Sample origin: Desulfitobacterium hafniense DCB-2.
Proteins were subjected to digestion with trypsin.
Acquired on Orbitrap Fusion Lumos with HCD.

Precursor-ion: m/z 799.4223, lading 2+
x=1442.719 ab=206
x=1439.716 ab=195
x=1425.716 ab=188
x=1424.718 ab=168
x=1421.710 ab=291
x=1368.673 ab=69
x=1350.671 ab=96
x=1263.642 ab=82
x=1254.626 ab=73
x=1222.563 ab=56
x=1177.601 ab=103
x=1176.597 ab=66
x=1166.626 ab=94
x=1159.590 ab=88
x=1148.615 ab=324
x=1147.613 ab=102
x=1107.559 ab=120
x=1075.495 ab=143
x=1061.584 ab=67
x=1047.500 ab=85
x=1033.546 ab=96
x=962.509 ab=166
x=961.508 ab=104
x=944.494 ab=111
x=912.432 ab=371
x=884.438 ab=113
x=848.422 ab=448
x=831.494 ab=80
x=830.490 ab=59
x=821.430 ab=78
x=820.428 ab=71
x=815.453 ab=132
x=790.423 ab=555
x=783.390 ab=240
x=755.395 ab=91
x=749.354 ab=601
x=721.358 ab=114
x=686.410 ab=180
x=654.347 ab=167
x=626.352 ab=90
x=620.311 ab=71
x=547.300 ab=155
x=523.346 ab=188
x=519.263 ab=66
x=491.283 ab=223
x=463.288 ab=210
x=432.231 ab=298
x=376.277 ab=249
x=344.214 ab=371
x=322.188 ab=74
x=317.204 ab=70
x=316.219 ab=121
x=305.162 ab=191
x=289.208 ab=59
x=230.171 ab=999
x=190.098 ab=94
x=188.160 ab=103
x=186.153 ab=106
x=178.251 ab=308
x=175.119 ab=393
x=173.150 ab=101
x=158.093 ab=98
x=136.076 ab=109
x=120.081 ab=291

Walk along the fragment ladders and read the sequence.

The 2+ precursor ion, m/z 799.4223, has neutral mass 1596.830 Da.

y ions in order from the C-terminus, measured from water plus a proton (19.018):
y1 376.277: +357.259 = K(+229.16)
y2 523.346: +147.069 = F
y3 686.410: +163.064 = Y
y4 815.453: +129.043 = E
y5 944.494: +129.041 = E
y6 1107.559: +163.065 = Y
y7 1254.626: +147.067 = F
Going from the last y ion to the whole peptide (MH+): 343.21 = N with the terminal +229.16

b series | from N-terminus | start H+ (1.007):
b1 344.214: +343.207 = N with the terminal +229.16
b2 491.283: +147.069 = F
b3 654.347: +163.064 = Y
b4 783.390: +129.043 = E
b5 912.432: +129.042 = E
b6 1075.495: +163.063 = Y
b7 1222.563: +147.068 = F
From the last b ion to the whole peptide (MH+ - H2O): 357.26 = K(+229.16)

With a calculated mass of 1596.823 Da, [+229.1629]-NFYEEYFK[+229.1629] is the matched peptide.

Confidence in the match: 99%
Fragment assignments: 120.081 -> immonium F; 136.076 -> immonium Y; 230.171 -> tag ion; 316.219 -> a1; 344.214 -> b1; 376.277 -> y1; 463.288 -> a2; 491.283 -> b2; 523.346 -> y2; 626.352 -> a3; 654.347 -> b3; 686.410 -> y3; 755.395 -> a4; 783.390 -> b4; 790.423 -> parent-H2O++; 815.453 -> y4; 884.438 -> a5; 912.432 -> b5; 944.494 -> y5; 1047.500 -> a6; 1075.495 -> b6; 1107.559 -> y6; 1222.563 -> b7; 1254.626 -> y7